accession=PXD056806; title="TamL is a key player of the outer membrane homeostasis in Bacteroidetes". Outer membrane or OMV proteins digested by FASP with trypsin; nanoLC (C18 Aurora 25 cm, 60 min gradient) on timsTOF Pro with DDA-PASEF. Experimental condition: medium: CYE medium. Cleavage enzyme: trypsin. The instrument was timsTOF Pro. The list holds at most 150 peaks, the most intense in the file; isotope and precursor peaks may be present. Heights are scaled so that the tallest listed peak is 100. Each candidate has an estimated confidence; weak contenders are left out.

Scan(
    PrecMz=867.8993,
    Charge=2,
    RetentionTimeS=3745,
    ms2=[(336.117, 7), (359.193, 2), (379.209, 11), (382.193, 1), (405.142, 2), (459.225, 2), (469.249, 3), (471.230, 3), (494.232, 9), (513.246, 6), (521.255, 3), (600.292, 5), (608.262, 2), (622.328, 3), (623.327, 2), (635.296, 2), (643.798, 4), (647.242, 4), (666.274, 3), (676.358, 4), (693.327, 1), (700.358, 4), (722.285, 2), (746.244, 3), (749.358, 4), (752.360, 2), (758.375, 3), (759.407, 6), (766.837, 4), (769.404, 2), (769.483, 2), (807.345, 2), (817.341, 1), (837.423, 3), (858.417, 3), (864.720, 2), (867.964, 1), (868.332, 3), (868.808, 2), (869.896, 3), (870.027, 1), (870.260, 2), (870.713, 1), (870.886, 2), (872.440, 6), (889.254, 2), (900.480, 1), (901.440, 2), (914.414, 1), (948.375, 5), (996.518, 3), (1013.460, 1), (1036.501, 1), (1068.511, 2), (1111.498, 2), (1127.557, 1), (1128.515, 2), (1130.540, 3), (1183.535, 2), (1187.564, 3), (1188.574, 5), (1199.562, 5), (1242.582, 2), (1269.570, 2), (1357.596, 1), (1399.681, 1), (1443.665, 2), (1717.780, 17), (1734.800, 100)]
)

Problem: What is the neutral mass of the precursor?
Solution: Neutral mass: 1733.784 Da; formula: (m/z − 1.00728) × 2.

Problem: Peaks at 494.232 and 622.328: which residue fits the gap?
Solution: Gap: 128.096 | Match: lysine (K) | Residue mass: 128.095

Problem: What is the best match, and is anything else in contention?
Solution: GYDLSANNMFKN[Deamidated]GFR [99%]

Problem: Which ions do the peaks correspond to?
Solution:
336.117,b3
379.209,y3
494.232,y4
521.255,internal-NMFK
600.292,y10^2
622.328,y5
623.327,y5 M+1
635.296,y11-17^2
643.798,y11^2
749.358,y13-17^2
752.360,y6-17
769.404,y6
817.341,b8-18
948.375,b9-18
1111.498,y9-17
1128.515,y9
1199.562,y10
1269.570,y11-17
1399.681,y12